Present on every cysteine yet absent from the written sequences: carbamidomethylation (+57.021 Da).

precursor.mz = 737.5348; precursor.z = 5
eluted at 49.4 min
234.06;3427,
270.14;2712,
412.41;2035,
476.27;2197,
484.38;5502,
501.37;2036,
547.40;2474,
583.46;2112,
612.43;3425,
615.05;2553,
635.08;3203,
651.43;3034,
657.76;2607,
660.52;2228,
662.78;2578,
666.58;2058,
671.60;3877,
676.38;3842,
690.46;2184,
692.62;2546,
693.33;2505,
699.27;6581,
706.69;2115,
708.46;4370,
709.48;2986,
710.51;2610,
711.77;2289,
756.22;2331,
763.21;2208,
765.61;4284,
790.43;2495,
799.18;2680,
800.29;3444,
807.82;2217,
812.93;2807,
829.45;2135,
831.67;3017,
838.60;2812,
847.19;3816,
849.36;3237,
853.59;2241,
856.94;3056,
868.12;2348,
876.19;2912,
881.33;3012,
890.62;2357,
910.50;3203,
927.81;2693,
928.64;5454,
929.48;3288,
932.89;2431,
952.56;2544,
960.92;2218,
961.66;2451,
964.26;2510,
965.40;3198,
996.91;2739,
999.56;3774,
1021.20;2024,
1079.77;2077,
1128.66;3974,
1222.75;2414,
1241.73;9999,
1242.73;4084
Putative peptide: no reliable match
Observed mass: 3682.638 Da

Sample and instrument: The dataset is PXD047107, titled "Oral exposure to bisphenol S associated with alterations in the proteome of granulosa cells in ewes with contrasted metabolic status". Sample: Ovis aries. The protease used was trypsin. Instrument used: LTQ Orbitrap Velos. Fragment m/z values are accurate only to about 0.5.